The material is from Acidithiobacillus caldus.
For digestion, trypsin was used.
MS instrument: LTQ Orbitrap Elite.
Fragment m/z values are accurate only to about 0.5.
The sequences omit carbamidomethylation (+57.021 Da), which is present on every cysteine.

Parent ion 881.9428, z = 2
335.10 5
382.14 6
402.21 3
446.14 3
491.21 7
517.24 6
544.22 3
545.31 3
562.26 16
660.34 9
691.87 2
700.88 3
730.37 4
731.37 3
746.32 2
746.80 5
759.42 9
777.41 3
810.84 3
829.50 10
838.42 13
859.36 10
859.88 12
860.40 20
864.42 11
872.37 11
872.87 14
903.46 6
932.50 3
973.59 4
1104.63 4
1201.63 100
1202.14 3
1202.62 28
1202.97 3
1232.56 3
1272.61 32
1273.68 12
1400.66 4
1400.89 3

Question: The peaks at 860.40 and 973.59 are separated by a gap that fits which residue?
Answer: A gap of 113.19 fits leucine or isoleucine (L/I), residue mass 113.08.

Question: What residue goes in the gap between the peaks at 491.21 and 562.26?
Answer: They sit 71.05 apart, and that matches alanine (A) (residue mass 71.04).

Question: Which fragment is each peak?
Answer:
- y(11), 1201.63
- y(12), 1272.61
- y(8), 860.40
- b(6), 562.26
- prec-H2O^2, 872.87
- y(12)+i, 1273.68
- y(7), 759.42
- y(6), 660.34
- b(5), 491.21
- b(9), 903.46
- a(4), 335.10
- y(9), 973.59
- y(10), 1104.63
- y(15)^2, 810.84
- y(4), 402.21
- y(13)^2, 700.88
- b(6)-H2O, 544.22
- b(12), 1232.56
- y(13)-H2O^2, 691.87

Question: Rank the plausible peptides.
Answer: AAGYQAPMLTVEEGVAR (prob. 0.99)

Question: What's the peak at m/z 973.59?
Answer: It is y(9) at m/z 973.59: the last 9 residues (LTVEEGVAR), charge 1+.